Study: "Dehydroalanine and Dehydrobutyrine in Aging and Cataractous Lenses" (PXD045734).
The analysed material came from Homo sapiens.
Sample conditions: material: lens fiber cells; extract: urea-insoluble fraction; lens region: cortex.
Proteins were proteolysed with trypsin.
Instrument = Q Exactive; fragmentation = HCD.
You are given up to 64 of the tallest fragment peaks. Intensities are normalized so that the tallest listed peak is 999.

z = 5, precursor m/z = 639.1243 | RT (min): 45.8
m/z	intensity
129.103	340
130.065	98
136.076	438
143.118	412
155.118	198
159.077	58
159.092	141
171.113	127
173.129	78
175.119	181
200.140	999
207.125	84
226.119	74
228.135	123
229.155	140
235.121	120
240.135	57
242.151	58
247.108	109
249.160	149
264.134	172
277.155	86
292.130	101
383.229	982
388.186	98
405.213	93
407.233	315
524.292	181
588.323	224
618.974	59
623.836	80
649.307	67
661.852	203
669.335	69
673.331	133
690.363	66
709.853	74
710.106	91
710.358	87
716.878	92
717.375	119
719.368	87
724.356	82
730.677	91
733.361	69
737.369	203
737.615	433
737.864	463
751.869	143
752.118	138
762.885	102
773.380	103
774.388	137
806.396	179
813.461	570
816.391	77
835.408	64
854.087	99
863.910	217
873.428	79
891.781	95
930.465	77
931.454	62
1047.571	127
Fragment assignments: 175.119 [y1], 813.461 [y7], 407.233 [y7^2+], 1047.571 [y9], 524.292 [y9^2+], 588.323 [y11^2+], 661.852 [y12^2+], 719.368 [y13^2+], 762.885 [y14^2+], 806.396 [y15^2+], 863.910 [y16^2+], 618.974 [y17^3+], 673.331 [y18^3+], 730.677 [y20^3+], 835.408 [y22^3+], 171.113 [b2], 669.335 [b11^2+], 710.358 [y13-H2O^2+], 143.118 [a2], 226.119 [GAP internal], 405.213 [LQY internal], 136.076 [Imm-Y]
Suggested sequence: GLQYLLEK[Carbamidomethyl]GDYKDSSDFGAPHPQVQSVR
Est. probability: 20%
Competing matches: GLQYLLEKGDYK[Carbamidomethyl]DSSDFGAPHPQVQSVR (15%); GLQYLLEKGD[Carbamidomethyl]YKDSSDFGAPHPQVQSVR (10%); GLQYLLE[Carbamidomethyl]KGDYKDSSDFGAPHPQVQSVR (10%)
Positional isomers that this scan does not fully resolve.